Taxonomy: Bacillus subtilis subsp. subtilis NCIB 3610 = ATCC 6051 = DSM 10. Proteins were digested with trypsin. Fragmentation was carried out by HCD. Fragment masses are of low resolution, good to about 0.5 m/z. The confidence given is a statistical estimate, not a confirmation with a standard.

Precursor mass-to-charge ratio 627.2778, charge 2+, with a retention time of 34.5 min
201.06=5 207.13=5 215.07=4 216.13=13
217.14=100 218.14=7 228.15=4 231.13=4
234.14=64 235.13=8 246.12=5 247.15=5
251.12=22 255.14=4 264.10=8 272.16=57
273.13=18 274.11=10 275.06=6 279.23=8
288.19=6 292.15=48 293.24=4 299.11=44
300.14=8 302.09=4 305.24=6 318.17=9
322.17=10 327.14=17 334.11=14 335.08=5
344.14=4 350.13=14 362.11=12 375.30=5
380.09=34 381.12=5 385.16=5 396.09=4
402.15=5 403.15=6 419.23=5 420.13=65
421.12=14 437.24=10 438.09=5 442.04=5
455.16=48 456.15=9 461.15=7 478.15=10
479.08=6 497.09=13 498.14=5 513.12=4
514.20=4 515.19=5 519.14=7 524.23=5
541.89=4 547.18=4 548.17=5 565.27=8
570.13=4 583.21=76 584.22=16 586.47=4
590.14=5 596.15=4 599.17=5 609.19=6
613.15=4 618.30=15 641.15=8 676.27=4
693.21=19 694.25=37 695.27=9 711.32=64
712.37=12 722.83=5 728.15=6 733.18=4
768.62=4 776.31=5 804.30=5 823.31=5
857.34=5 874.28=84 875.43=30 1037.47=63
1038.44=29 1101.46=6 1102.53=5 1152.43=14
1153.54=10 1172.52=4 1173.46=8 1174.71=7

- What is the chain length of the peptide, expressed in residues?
  Number of residues: 9.

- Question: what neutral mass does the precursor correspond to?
  Multiplying (m/z − 1.00728) by 2 gives a neutral mass of 1252.541 Da.

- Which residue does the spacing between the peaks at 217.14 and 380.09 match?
  The observed gap, 162.95, agrees with the residue mass of tyrosine (Y), 163.06.

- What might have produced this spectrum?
  TDYYQYWSK
Match confidence: almost certain

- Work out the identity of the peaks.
  234.14  y2
420.13  y3
583.21  y4
292.15  y4++
711.32  y5
874.28  y6
1037.47  y7
519.14  y7++
1152.43  y8
217.14  b2
380.09  b3
216.13  y2-H2O
402.15  y3-H2O
403.15  y3-NH3
565.27  y4-H2O
693.21  y5-H2O
694.25  y5-NH3
857.34  y6-NH3
362.11  b3-H2O
515.19  a4
618.30  precursor-H2O++
381.12  b3 13C
421.12  y3 13C
584.22  y4 13C
695.27  y5-NH3 13C
712.37  y5 13C
875.43  y6 13C
1038.44  y7 13C
1153.54  y8 13C

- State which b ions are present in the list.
  b2 and b3.

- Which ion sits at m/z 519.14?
  m/z 519.14 is labelled y7++, which refers to the last 7 residues (YYQYWSK), charge 2+.